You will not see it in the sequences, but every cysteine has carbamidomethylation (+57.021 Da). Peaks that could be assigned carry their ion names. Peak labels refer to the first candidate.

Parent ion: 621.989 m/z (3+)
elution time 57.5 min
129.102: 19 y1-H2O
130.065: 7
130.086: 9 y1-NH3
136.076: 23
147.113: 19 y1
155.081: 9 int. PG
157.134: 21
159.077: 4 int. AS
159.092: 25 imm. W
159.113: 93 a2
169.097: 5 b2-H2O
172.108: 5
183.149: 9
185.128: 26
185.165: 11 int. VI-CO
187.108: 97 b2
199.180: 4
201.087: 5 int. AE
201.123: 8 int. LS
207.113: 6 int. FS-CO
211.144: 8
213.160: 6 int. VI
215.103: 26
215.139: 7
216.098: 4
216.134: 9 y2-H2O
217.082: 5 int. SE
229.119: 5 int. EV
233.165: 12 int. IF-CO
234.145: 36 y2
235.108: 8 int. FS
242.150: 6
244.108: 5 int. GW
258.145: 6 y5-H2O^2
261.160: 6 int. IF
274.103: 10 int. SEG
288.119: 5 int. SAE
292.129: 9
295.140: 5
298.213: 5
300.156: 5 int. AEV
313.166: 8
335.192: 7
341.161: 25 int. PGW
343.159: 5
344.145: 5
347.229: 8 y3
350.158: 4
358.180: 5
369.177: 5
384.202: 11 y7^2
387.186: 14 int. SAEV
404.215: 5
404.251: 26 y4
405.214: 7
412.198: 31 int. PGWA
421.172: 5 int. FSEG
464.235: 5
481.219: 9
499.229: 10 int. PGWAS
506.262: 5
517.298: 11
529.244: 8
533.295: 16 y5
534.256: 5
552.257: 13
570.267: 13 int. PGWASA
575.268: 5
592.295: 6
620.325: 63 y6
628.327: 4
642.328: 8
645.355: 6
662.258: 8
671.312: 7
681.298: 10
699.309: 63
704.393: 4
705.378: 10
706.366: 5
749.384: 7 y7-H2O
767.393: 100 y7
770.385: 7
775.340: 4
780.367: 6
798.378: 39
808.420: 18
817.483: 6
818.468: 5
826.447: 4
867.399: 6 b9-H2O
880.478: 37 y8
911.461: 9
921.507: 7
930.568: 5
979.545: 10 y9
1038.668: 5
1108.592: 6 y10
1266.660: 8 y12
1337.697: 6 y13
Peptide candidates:
- SVPGWASAEVIFSEGLSK (confidence 0.99)
Formula: C85H130N20O27 | Bonds covered: 13 of 17 | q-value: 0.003 | Protein: Extracellular solute-binding protein family 1 (Cthe_1020, A3DE73) | Residues: 405-422 | Protein's organism: Acetivibrio thermocellus | Neutral mass: 1862.945 Da | Cleavage: one end was not made by the enzyme

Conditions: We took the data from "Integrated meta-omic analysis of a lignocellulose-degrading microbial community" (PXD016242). Sample conditions: organism: SEM1b microbial consortium (Ruminiclostridium thermocellum, Coprothermobacter proteolyticus, Methanothermobacter thermautotrophicus and others); material: cells from culture; medium: spruce cellulose medium; time: 23 h. The digestion used trypsin. Acquired on Q Exactive with HCD.